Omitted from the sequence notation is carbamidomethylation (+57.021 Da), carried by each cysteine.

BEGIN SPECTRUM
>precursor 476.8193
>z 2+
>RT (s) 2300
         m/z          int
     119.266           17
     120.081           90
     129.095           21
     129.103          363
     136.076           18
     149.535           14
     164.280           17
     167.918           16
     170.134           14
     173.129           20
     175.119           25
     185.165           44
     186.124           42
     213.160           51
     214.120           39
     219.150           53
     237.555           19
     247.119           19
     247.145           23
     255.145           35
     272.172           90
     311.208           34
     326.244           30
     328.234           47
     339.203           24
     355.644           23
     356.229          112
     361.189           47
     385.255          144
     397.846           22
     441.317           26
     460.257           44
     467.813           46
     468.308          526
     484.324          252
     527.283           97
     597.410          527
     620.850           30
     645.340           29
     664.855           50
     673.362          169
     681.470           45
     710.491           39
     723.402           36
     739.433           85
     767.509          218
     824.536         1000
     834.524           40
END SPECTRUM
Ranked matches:
  KGGILVIPR | 0.99
Modified residues: none | Formula: C44H81N13O10 | Calculated mass: 951.6229 Da | Error: +1.2 ppm | Intensity explained: 69% | Bond coverage: 8 of 8 | Source protein: C-type lectin domain family 3 member A (CLEC3A, O75596) | Observed mass: 951.624 Da | Stretches of unproven order: none
Annotation:
175.119 → y(1) +R
272.172 → y(2) +P
385.255 → y(3) +I
484.324 → y(4) +V
597.410 → y(5) +L
710.491 → y(6) +I
767.509 → y(7) +G
824.536 → y(8) +G
186.124 → b(2) +KG
356.229 → b(4) +GI
681.470 → b(7) +LVI
255.145 → y(2)-NH3
339.203 → b(4)-NH3
328.234 → a(4)
467.813 → precursor-H2O(2+)
468.308 → precursor-NH3(2+)
185.165 → int(LV-CO)
213.160 → int(LV)
326.244 → int(ILV)

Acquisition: The sample originates from Homo sapiens. Spectra were acquired by HCD fragmentation.